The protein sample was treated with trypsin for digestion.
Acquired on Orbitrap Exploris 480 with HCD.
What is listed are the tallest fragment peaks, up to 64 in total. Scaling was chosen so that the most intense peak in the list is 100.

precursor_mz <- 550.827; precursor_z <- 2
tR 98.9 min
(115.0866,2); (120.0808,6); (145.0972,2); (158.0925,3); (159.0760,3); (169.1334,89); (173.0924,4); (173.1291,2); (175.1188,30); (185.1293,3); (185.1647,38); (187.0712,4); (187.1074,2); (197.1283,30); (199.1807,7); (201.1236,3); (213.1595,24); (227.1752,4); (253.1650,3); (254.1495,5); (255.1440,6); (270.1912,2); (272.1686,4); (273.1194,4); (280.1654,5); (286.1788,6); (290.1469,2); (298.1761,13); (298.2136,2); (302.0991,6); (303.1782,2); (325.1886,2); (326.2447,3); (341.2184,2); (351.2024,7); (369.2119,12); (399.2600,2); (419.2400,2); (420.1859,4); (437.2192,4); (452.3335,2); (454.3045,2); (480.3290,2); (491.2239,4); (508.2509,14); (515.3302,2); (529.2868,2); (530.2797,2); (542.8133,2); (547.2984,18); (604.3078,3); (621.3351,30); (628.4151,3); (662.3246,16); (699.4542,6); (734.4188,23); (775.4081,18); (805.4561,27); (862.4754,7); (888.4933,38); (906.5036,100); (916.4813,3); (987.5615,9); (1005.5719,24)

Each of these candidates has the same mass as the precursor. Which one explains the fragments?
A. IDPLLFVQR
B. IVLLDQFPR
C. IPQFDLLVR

IVLLDQFPR, option B.

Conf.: 99%
Annotation:
imm(F)	120.0808
y1-NH3	158.0925
y1	175.1188
a2	185.1647
b2	213.1595
y2-NH3	255.1440
y2	272.1686
b3	326.2447
y3	419.2400
y4-H2O	529.2868
y4	547.2984
y5	662.3246
y6	775.4081
y7	888.4933
y8	987.5615